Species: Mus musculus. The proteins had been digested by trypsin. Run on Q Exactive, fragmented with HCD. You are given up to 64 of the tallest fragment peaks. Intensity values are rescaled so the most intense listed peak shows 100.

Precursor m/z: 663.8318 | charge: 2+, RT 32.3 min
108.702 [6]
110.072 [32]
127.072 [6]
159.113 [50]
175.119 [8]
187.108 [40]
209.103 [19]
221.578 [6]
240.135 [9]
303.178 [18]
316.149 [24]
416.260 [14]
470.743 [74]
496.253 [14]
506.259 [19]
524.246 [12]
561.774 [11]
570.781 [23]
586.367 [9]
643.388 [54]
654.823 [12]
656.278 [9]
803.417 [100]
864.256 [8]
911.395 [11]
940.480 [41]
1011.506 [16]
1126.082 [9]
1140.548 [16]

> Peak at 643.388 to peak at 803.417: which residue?
A gap of 160.029 fits cysteine (C) with carbamidomethylation, residue mass 160.031.

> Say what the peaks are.
110.07  imm. H
159.11  a2
175.12  y1
187.11  b2
209.10  int(AH)
303.18  y3
316.15  b3
416.26  y4
470.74  y9(2+)
496.25  a5
506.26  y10(2+)
524.25  b5
561.77  y11-H2O(2+)
570.78  y11(2+)
586.37  y6
643.39  y7
654.82  precursor-H2O(2+)
803.42  y8
911.40  b9
940.48  y9
1011.51  y10
1140.55  y11

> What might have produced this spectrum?
1. SVEAHC[+57.0215]GAVLAGR (0.99)